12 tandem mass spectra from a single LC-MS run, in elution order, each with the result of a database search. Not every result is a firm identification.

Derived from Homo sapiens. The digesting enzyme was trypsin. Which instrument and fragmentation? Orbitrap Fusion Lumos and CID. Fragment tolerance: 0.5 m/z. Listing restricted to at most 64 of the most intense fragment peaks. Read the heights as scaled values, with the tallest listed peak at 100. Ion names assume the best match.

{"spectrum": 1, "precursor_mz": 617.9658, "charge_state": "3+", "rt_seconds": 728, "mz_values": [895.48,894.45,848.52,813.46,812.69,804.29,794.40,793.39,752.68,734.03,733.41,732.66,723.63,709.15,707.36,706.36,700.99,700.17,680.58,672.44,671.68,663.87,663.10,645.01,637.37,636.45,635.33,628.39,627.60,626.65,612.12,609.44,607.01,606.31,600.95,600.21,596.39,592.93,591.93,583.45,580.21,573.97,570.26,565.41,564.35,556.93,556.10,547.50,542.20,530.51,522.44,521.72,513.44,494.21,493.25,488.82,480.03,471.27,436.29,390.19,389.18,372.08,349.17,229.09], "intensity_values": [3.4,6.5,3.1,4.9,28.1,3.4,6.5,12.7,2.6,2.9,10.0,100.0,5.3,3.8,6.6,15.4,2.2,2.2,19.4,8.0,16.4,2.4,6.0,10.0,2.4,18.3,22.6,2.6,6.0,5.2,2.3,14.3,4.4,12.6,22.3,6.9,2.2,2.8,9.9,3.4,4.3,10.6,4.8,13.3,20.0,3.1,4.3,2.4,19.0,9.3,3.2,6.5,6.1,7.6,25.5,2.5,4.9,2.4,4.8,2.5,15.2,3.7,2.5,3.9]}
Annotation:
m/z 229.09: b2
m/z 349.17: y3
m/z 372.08: b3-NH3
m/z 389.18: b3
m/z 390.19: b3 isotope
m/z 436.29: y4
m/z 493.25: y5
m/z 494.21: y5 isotope
m/z 530.51: b7++
m/z 542.20: y14+++
m/z 564.35: y6
m/z 573.97: b8++
m/z 609.44: b9++
m/z 635.33: y7
m/z 645.01: b10++
m/z 680.58: b11++
m/z 706.36: y8
m/z 707.36: y8 isotope
m/z 732.66: y13++
m/z 793.39: y9
m/z 794.40: y9 isotope
m/z 812.69: y14++
m/z 894.45: y10
m/z 895.48: y10 isotope
Top candidate: NNC[+57.0215]PDK[+229.1629]TSAAAGSSSR
Probability correct: 0.99
Calculated monoisotopic mass: 1850.8744 Da
Intensity explained: 61%
Cleavages seen: 10 of 15
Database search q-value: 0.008
Protein: E3 ubiquitin-protein ligase HECTD1 (HECTD1, Q9ULT8)
Precursor neutral mass: 1850.876 Da
Order taken from the database: P4-K6, S14-R16

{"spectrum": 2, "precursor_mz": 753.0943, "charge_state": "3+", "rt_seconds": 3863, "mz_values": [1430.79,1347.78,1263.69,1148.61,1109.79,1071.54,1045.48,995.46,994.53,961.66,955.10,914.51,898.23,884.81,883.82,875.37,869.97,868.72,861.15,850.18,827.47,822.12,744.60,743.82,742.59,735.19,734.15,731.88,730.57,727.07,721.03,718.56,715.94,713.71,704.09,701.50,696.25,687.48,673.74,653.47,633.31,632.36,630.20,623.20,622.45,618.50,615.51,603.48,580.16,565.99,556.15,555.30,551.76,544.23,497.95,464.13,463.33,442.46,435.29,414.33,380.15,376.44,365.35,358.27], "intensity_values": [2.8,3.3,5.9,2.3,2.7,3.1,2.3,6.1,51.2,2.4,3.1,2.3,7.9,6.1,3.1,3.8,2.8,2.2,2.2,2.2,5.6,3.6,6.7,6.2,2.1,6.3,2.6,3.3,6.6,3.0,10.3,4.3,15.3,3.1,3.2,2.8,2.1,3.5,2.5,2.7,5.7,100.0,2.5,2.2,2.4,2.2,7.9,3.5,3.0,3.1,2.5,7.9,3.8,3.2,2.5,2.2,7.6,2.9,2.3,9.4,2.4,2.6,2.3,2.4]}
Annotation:
m/z 358.27: y1-H2O
m/z 414.33: y6++
m/z 463.33: y2
m/z 555.30: y9++
m/z 632.36: y11++
m/z 715.94: b13++ or y13-H2O++
m/z 730.57: y5
m/z 822.12: y15++
m/z 827.47: y6
m/z 914.51: y17++
m/z 994.53: b8
m/z 995.46: b8 isotope
m/z 1109.79: y9
m/z 1148.61: b10
m/z 1263.69: y11
m/z 1430.79: b13
Top candidate: [+229.1629]-TVQGPPGQPGPQGPPGISK[+229.1629]
Probability correct: 0.99
Calculated monoisotopic mass: 2256.2632 Da
Intensity explained: 58%
Cleavages seen: 7 of 18
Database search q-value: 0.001
Protein: Collagen alpha-1(XVII) chain (COL17A1, Q9UMD9)
Precursor neutral mass: 2256.261 Da
Termini: one end was not made by the enzyme
Order taken from the database: T1-V2, Q3-G4, P5-Q8, P9-G10, P11-G13, P15-I17, S18-K19

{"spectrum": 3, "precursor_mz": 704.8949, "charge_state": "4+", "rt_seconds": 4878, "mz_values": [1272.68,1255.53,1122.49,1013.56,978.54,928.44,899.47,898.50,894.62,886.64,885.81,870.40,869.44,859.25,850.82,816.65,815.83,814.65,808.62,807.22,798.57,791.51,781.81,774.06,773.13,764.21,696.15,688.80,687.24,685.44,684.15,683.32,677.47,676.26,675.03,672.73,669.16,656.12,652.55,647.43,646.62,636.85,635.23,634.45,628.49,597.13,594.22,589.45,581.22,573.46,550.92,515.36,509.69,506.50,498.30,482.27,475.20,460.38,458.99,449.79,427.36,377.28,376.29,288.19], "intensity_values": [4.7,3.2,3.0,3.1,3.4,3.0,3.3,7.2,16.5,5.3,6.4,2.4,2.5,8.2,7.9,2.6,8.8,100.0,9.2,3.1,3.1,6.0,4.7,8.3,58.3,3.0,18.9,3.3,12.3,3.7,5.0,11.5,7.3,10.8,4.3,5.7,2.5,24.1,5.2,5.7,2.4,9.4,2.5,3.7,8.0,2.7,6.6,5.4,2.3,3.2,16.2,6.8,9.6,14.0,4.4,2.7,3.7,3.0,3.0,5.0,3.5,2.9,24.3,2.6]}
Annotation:
m/z 376.29: y1
m/z 377.28: y1 isotope
m/z 475.20: y2
m/z 550.92: b10++
m/z 589.45: y3
m/z 636.85: y10++
m/z 773.13: b12++
m/z 791.51: y5
m/z 814.65: b21+++
m/z 859.25: y12++
m/z 894.62: y13++
m/z 898.50: b8-H2O
m/z 1013.56: b17++
m/z 1272.68: y10
Top candidate: [+229.1629]-SPSN[+0.9840]GVGSLASK[+229.1629]PVDVASDNVK[+229.1629]
Probability correct: 0.70
Runners-up: none of these (confidence 0.30)
Precursor neutral mass: 2815.550 Da

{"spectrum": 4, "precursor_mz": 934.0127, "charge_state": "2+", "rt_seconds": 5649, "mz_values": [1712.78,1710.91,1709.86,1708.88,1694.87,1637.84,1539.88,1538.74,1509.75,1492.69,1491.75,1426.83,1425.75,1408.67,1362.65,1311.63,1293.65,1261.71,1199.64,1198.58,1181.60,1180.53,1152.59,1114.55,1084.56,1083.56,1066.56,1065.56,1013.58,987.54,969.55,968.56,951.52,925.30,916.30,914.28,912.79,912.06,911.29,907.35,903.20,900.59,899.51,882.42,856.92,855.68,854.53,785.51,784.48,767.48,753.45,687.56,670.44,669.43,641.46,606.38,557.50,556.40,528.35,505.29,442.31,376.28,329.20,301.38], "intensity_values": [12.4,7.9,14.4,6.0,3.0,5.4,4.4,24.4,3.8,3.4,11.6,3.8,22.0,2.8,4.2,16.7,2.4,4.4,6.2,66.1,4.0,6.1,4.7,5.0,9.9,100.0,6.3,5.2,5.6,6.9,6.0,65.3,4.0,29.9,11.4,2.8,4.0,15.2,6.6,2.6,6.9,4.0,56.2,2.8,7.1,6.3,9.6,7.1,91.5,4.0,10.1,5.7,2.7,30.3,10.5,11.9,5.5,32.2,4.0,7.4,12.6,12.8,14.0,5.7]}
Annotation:
m/z 301.38: a1
m/z 329.20: b1
m/z 376.28: y1
m/z 442.31: b2
m/z 505.29: y2
m/z 528.35: a3
m/z 556.40: b3
m/z 557.50: b3 isotope
m/z 606.38: y3
m/z 641.46: a4
m/z 669.43: b4
m/z 670.44: b4 isotope
m/z 753.45: y4
m/z 767.48: b5-NH3
m/z 784.48: b5
m/z 785.51: b5 isotope
m/z 854.53: y5
m/z 855.68: y5 isotope
m/z 882.42: b6-NH3
m/z 899.51: b6
m/z 900.59: b6 isotope
m/z 925.30: precursor-H2O++
m/z 951.52: y6-NH3
m/z 968.56: y6
m/z 969.55: y6 isotope
m/z 1013.58: b7
m/z 1065.56: y7-H2O
m/z 1066.56: y7-NH3
m/z 1083.56: y7
m/z 1084.56: y7 isotope
m/z 1114.55: b8
m/z 1180.53: y8-H2O
m/z 1198.58: y8
m/z 1199.64: y8 isotope
m/z 1261.71: b9
m/z 1293.65: y9-H2O
m/z 1311.63: y9
m/z 1362.65: b10
m/z 1408.67: y10-NH3
m/z 1425.75: y10
m/z 1426.83: y10 isotope
m/z 1491.75: b11
m/z 1492.69: b11 isotope
m/z 1538.74: y11
m/z 1539.88: y11 isotope
Top candidate: [+229.1629]-VINLN[+0.9840]DNTFTEK[+229.1629]
Probability correct: 0.99
Calculated monoisotopic mass: 1866.0140 Da
Intensity explained: 85%
Cleavages seen: 11 of 11
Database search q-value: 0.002
Protein: Ran GTPase-activating protein 1 (RANGAP1, P46060)
Precursor neutral mass: 1866.011 Da
Order taken from the database: none

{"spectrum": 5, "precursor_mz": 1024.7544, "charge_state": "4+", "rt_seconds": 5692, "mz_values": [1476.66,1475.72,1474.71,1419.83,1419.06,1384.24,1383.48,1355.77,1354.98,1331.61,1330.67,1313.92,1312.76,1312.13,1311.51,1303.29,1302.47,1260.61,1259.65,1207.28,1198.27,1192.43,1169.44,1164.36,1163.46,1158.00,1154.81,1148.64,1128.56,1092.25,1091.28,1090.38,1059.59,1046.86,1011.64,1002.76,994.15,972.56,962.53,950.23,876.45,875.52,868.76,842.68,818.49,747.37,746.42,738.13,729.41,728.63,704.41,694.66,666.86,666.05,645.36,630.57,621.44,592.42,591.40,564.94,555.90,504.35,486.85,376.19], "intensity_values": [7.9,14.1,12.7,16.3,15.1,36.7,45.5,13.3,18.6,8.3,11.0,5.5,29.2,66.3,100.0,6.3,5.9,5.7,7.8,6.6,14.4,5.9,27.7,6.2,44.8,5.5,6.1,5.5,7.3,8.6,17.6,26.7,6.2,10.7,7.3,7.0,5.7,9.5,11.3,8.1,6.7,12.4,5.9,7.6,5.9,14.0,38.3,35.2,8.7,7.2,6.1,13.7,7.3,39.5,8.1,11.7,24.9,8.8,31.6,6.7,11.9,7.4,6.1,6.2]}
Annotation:
m/z 376.19: y1
m/z 504.35: y2
m/z 591.40: y3
m/z 592.42: y3 isotope
m/z 630.57: b10++
m/z 645.36: b4
m/z 666.05: b11++
m/z 704.41: y4
m/z 729.41: b5-NH3
m/z 738.13: b13++
m/z 746.42: b5
m/z 747.37: b5 isotope
m/z 818.49: y5
m/z 875.52: y6
m/z 876.45: y6 isotope
m/z 950.23: b17-H2O++
m/z 962.53: y7
m/z 972.56: b7
m/z 1046.86: y17++
m/z 1059.59: b8
m/z 1090.38: y18++
m/z 1128.56: b9-H2O
m/z 1154.81: y19++
m/z 1259.65: b10
m/z 1260.61: b10 isotope
m/z 1311.51: y22++
m/z 1312.13: b24-H2O++
m/z 1330.67: b11
m/z 1331.61: b11 isotope
m/z 1354.98: y23++
m/z 1383.48: y24++
m/z 1419.06: y25++
m/z 1474.71: b13
m/z 1475.72: y26++
Top candidate: [+229.1629]-SAQETPESSLAGSPDTESPVLVNDYEAESGNISQK[+229.1629] selected as M+1
Probability correct: 0.95
Calculated monoisotopic mass: 4093.9857 Da
Intensity explained: 63%
Cleavages seen: 19 of 34
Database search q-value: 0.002
Protein: Pericentriolar material 1 protein (PCM1, Q15154)
Precursor neutral mass: 4094.988 Da (M+1 peak)
Order taken from the database: S1-E4, P6-E7, P14-T16, P19-E28

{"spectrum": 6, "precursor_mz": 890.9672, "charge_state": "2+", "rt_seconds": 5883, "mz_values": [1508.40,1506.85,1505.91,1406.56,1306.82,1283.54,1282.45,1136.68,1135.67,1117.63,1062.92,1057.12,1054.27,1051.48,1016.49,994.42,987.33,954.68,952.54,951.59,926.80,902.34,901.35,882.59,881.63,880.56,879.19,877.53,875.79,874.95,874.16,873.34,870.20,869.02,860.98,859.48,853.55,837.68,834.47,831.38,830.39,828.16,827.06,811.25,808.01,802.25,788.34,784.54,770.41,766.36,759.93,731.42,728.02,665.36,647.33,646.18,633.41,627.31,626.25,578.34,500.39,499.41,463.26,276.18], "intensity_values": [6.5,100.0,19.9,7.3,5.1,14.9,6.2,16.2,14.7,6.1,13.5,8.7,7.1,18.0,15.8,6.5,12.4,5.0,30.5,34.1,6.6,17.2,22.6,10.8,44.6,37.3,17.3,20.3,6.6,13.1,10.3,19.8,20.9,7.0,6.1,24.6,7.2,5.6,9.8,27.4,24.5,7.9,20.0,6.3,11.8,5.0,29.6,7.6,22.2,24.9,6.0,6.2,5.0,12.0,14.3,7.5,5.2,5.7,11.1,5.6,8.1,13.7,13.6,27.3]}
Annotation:
m/z 276.18: y2
m/z 499.41: b3
m/z 578.34: b4-H2O
m/z 646.18: y5
m/z 830.39: y7
m/z 880.56: b7
m/z 881.63: precursor-H2O++
m/z 901.35: y8
m/z 951.59: b8
m/z 1117.63: b10-H2O
m/z 1135.67: b10
m/z 1282.45: y12
m/z 1505.91: b13
Top candidate: [+229.1629]-GVIPQGVAPSPC[+57.0215]IPC[+57.0215]
Probability correct: 0.80
Runners-up: none of these (confidence 0.20)
Precursor neutral mass: 1779.920 Da

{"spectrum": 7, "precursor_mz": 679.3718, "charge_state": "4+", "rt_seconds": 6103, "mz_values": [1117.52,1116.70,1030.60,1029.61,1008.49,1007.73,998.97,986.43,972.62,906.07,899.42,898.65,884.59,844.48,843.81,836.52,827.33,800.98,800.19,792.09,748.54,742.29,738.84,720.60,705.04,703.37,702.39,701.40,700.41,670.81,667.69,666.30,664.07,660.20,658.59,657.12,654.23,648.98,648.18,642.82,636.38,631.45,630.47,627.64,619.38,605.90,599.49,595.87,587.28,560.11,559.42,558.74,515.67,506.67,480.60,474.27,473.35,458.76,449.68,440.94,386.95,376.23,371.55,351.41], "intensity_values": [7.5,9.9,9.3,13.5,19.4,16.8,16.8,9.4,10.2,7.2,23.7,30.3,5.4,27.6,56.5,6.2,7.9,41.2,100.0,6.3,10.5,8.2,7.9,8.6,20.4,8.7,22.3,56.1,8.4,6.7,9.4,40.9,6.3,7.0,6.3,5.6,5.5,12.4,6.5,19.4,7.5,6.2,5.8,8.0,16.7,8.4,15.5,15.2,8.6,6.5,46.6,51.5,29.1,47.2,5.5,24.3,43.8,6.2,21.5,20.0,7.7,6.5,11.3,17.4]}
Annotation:
m/z 351.41: y4++
m/z 376.23: y1
m/z 386.95: y5++
m/z 473.35: y2
m/z 587.28: y3-NH3
m/z 658.59: y10++
m/z 700.41: b12++
m/z 701.40: y4
m/z 702.39: y4 isotope
m/z 800.19: y13++
m/z 843.81: y14++
m/z 898.65: b16-H2O++
m/z 1007.73: b18++
m/z 1029.61: b8
m/z 1116.70: b9
m/z 1117.52: b9 isotope
Top candidate: [+229.1629]-PTQVSSSLSPEGTLTVEAPMPK[+229.1629]
Probability correct: 0.90
Calculated monoisotopic mass: 2713.4614 Da
Intensity explained: 36%
Cleavages seen: 7 of 21
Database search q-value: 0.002
Protein: Heat shock protein beta-1 (HSPB1, P04792)
Precursor neutral mass: 2713.458 Da
Termini: one end was not made by the enzyme
Order taken from the database: P1-L8, P10-G12, T13-E17, P19-M20

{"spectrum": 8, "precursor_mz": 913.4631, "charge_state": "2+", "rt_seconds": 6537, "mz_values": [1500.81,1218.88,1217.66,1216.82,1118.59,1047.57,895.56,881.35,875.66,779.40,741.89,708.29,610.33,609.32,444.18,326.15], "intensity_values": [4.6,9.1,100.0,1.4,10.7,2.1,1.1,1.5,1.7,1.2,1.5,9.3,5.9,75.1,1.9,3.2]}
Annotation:
m/z 326.15: y2
m/z 609.32: y5
m/z 610.33: y5 isotope
m/z 708.29: y6
m/z 779.40: y7
m/z 1047.57: b9
m/z 1118.59: b10
m/z 1217.66: b11
m/z 1500.81: b14
Top candidate: [+229.1629]-VLSSSGSEAAVPSVC[+57.0215]F
Probability correct: 0.90
Calculated monoisotopic mass: 1824.9131 Da
Intensity explained: 92%
Cleavages seen: 4 of 15
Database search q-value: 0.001
Protein: Plectin (PLEC, Q15149)
Precursor neutral mass: 1824.912 Da
Termini: one end was not made by the enzyme
Order taken from the database: V1-A9, P12-V14, C15-F16

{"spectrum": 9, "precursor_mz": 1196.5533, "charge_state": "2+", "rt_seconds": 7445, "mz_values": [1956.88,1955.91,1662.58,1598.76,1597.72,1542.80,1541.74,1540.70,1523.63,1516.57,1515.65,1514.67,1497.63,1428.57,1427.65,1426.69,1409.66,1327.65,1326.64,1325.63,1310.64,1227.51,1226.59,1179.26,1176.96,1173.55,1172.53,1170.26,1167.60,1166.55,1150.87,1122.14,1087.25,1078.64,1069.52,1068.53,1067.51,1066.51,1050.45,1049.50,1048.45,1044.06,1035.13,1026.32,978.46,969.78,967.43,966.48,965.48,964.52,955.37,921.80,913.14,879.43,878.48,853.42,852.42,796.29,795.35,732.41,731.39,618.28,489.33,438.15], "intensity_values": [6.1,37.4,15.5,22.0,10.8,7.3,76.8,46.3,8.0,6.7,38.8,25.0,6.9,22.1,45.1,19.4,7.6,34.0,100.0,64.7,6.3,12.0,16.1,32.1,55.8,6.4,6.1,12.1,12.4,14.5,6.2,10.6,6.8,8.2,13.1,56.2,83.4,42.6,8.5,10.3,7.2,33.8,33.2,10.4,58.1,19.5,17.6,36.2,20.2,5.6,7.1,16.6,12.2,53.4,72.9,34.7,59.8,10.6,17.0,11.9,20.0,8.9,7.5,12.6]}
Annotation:
m/z 438.15: y4
m/z 489.33: b3
m/z 618.28: b4
m/z 731.39: b5
m/z 732.41: b5 isotope
m/z 795.35: y7
m/z 796.29: y7 isotope
m/z 852.42: y8
m/z 853.42: y8 isotope
m/z 878.48: b6
m/z 965.48: b7
m/z 966.48: y9
m/z 967.43: y9 isotope
m/z 1048.45: b8-H2O
m/z 1049.50: y10-H2O or b8-NH3
m/z 1066.51: b8
m/z 1067.51: y10
m/z 1068.53: y10 isotope
m/z 1166.55: y11
m/z 1167.60: y11 isotope
m/z 1226.59: b9
m/z 1227.51: b9 isotope
m/z 1325.63: b10
m/z 1326.64: y12
m/z 1327.65: y12 isotope
m/z 1409.66: y13-H2O
m/z 1426.69: b11
m/z 1427.65: y13
m/z 1428.57: y13 isotope
m/z 1497.63: y14-NH3
m/z 1514.67: y14
m/z 1523.63: b12-NH3
m/z 1540.70: b12
m/z 1597.72: b13
Top candidate: [+229.1629]-GSDELFSTC[+57.0215]VTNGPFIMSSN
Probability correct: 0.99
Calculated monoisotopic mass: 2391.0926 Da
Intensity explained: 61%
Cleavages seen: 12 of 19
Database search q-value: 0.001
Protein: Polypyrimidine tract-binding protein 1 (PTBP1, P26599)
Precursor neutral mass: 2391.092 Da
Termini: one end was not made by the enzyme
Order taken from the database: G1-D3, P14-I16, M17-N20

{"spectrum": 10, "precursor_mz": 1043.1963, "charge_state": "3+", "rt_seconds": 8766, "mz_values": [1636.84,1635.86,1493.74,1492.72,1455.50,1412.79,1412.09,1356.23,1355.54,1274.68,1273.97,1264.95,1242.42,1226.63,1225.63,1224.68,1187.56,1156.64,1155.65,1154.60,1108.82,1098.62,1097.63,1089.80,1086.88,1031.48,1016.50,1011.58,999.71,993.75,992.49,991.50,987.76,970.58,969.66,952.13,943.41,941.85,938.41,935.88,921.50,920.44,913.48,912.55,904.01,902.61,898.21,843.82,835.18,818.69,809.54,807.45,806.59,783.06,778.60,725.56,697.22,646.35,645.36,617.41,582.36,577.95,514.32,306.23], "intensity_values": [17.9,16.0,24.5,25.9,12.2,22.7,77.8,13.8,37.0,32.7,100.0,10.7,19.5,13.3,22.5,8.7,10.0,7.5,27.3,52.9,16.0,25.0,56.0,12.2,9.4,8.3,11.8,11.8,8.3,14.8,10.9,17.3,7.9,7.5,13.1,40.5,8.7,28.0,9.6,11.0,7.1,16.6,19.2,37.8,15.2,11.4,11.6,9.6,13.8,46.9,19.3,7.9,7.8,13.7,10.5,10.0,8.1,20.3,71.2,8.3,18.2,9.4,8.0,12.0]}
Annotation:
m/z 306.23: y3
m/z 514.32: b4
m/z 577.95: b11++
m/z 582.36: y5
m/z 617.41: a5
m/z 645.36: b5
m/z 646.35: b5 isotope
m/z 783.06: b15++
m/z 809.54: y7
m/z 818.69: b16++
m/z 902.61: b18++
m/z 912.55: b8
m/z 913.48: b8 isotope
m/z 920.44: y8-H2O
m/z 938.41: y8
m/z 952.13: b19++
m/z 969.66: b9
m/z 970.58: b9 isotope
m/z 991.50: y9-H2O
m/z 1097.63: b10
m/z 1098.62: b10 isotope
m/z 1154.60: b11
m/z 1155.65: b11 isotope
m/z 1225.63: y11
m/z 1226.63: y11 isotope
m/z 1273.97: b25++
m/z 1355.54: b26++
m/z 1412.09: b27++
m/z 1455.50: b28++
m/z 1492.72: y14
m/z 1493.74: y14 isotope
m/z 1635.86: b16
m/z 1636.84: b16 isotope
Top candidate: [+229.1629]-LGGGMPGLGQGPPTDAPAVDTAEQVYISSL
Probability correct: 0.90
Calculated monoisotopic mass: 3126.5746 Da
Intensity explained: 70%
Cleavages seen: 16 of 29
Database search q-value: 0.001
Protein: 26S proteasome non-ATPase regulatory subunit 14 (PSMD14, O00487)
Precursor neutral mass: 3126.567 Da
Termini: one end was not made by the enzyme
Order taken from the database: L1-G4, P6-L8, P12-D15, P17-A18, D20-A22, Q24-V25, S29-L30

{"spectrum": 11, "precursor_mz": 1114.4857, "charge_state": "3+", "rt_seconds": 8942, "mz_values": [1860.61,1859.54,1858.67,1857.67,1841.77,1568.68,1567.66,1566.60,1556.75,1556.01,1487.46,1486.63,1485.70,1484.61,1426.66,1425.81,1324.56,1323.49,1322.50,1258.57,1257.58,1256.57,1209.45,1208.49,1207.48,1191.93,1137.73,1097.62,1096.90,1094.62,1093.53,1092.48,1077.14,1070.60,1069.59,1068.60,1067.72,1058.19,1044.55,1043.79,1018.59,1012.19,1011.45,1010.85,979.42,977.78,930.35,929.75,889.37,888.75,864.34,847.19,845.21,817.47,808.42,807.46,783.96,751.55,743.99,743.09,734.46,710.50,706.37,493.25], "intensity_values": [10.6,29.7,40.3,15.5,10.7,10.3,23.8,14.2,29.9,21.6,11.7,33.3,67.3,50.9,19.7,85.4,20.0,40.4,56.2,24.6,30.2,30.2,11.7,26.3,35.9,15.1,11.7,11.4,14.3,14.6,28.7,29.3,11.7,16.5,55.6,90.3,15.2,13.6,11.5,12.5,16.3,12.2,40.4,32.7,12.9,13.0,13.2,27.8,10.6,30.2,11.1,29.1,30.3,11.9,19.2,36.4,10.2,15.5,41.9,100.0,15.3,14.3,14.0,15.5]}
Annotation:
m/z 493.25: y4
m/z 706.37: y6
m/z 710.50: b11++
m/z 743.09: y14++
m/z 783.96: b12++
m/z 807.46: y7
m/z 808.42: y7 isotope
m/z 845.21: y16++
m/z 864.34: b6
m/z 888.75: y17++
m/z 929.75: b15++
m/z 977.78: b16++
m/z 979.42: b7
m/z 1010.85: y19++
m/z 1011.45: y9
m/z 1043.79: b17++
m/z 1092.48: b8
m/z 1137.73: b19++
m/z 1207.48: b9
m/z 1208.49: b9 isotope
m/z 1256.57: y12
m/z 1322.50: b10
m/z 1323.49: b10 isotope
m/z 1484.61: y14
m/z 1556.01: b27++
m/z 1566.60: b12
m/z 1857.67: b15
Top candidate: [+229.1629]-N[+0.9840]GEEGM[+15.9949]DIDDPFSGFPMGMGGFTNVNFGR
Probability correct: 0.90
Calculated monoisotopic mass: 3340.4314 Da
Intensity explained: 45%
Cleavages seen: 17 of 28
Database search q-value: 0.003
Protein: DnaJ homolog subfamily B member 1 (DNAJB1, P25685)
Precursor neutral mass: 3340.435 Da
Order taken from the database: N1-M6, G14-F15, G18-M19, G21-F22, N24-V25, N26-F27, G28-R29

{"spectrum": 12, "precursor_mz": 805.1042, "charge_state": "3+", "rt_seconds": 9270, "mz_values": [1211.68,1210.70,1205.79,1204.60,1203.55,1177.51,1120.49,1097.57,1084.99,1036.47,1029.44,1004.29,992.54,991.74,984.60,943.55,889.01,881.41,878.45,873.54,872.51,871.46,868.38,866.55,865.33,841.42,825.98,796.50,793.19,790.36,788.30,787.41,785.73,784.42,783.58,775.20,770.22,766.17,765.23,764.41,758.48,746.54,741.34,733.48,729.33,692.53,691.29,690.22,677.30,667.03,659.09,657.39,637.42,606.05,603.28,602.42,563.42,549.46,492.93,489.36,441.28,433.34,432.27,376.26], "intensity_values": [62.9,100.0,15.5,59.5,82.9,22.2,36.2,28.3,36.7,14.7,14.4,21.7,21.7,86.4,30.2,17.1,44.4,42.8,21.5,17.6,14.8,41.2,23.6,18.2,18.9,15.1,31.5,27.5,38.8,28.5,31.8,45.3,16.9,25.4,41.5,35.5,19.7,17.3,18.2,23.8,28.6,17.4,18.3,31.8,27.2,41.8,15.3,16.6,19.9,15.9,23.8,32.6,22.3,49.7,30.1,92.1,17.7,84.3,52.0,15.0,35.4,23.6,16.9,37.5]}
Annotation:
m/z 432.27: y3
m/z 433.34: y7++
m/z 489.36: b2
m/z 563.42: y4
m/z 602.42: y10++
m/z 606.05: b9++
m/z 657.39: b4
m/z 659.09: y11++
m/z 677.30: y5
m/z 764.41: y6
m/z 775.20: b12++
m/z 825.98: b13++
m/z 865.33: y7
m/z 871.46: b6
m/z 872.51: b6 isotope
m/z 984.60: b7
m/z 991.74: b16++
m/z 1084.99: b17++
m/z 1097.57: b8
m/z 1120.49: b18++
m/z 1203.55: y10
m/z 1204.60: y10 isotope
m/z 1210.70: b9
m/z 1211.68: b9 isotope
Top candidate: [+229.1629]-C[+57.0215]VAPVDIILPQITSNMWAR
Probability correct: 0.99
Calculated monoisotopic mass: 2412.2860 Da
Intensity explained: 47%
Cleavages seen: 13 of 18
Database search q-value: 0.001
Protein: Telomere-associated protein RIF1 (RIF1, Q5UIP0)
Precursor neutral mass: 2412.291 Da
Termini: one end was not made by the enzyme
Order taken from the database: C1-V2, A3-P4, V5-D6, P10-I12